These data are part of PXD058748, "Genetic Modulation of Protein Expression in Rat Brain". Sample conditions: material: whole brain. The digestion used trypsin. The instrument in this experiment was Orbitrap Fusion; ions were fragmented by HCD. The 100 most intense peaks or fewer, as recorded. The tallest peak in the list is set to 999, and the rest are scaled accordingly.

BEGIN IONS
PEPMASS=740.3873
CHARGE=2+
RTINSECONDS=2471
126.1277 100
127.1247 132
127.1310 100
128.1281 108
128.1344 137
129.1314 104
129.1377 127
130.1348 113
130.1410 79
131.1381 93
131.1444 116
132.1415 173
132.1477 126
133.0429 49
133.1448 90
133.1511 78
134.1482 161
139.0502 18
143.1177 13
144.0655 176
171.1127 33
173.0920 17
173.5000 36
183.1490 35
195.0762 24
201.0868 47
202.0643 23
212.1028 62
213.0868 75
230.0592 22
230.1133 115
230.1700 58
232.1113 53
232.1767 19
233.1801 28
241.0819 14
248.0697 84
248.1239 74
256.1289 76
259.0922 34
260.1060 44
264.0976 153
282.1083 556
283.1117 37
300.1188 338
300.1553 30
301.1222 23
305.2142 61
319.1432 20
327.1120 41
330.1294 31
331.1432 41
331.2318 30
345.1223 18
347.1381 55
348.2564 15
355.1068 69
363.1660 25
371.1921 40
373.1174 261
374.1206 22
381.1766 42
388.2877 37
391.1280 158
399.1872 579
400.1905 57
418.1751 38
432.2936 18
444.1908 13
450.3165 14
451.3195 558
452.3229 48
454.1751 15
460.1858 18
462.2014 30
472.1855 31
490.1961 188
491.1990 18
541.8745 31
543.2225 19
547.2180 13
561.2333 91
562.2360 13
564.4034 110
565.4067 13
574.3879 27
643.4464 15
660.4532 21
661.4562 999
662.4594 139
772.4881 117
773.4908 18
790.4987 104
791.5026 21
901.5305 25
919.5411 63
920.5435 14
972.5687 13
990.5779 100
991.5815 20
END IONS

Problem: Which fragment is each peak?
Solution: 451.3195 (y1 +K(+304.21)), 564.4034 (y2 +I), 661.4562 (y3 +P), 790.4987 (y4 +E), 919.5411 (y5 +E), 990.5779 (y6 +A), 144.0655 (b1 +(+42.01)-T), 391.1280 (b3 +SC(+57.02)), 490.1961 (b4 +V), 561.2333 (b5 +A), 643.4464 (y3-H2O), 772.4881 (y4-H2O), 901.5305 (y5-H2O), 972.5687 (y6-H2O), 213.0868 (b2-H2O), 373.1174 (b3-H2O), 472.1855 (b4-H2O), 543.2225 (b5-H2O), 462.2014 (a4), 143.1177 (int VA-CO), 171.1127 (int VA), 173.0920 (int AE-CO), 201.0868 (int AE), 230.0592 (int SC(+57.02)-H2O), 232.1113 (int C(+57.02)V-CO), 241.0819 (int EE-H2O), 248.0697 (int SC(+57.02)), 259.0922 (int EE), 260.1060 (int C(+57.02)V), 300.1553 (int VAE), 330.1294 (int AEE), 331.1432 (int C(+57.02)VA), 347.1381 (int SC(+57.02)V), 418.1751 (int SC(+57.02)VA), 460.1858 (int C(+57.02)VAE), 133.0429 (Imm-C(cam)), 305.2142 (intact tag), 126.1277 (reporter), 127.1247 (reporter), 127.1310 (reporter), 128.1281 (reporter), 128.1344 (reporter), 129.1314 (reporter), 129.1377 (reporter), 130.1348 (reporter), 130.1410 (reporter), 131.1381 (reporter), 131.1444 (reporter), 132.1415 (reporter), 132.1477 (reporter), 133.1448 (reporter), 133.1511 (reporter), 134.1482 (reporter), 374.1206 (b3-H2O+i), 452.3229 (y1+i), 491.1990 (b4+i), 562.2360 (b5+i), 565.4067 (y2+i), 662.4594 (y3+i), 773.4908 (y4-H2O+i), 791.5026 (y4+i), 920.5435 (y5+i), 991.5815 (y6+i)

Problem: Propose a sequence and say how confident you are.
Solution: (+42.01)-TSC(+57.02)VAEEPIK(+304.21) [0.99]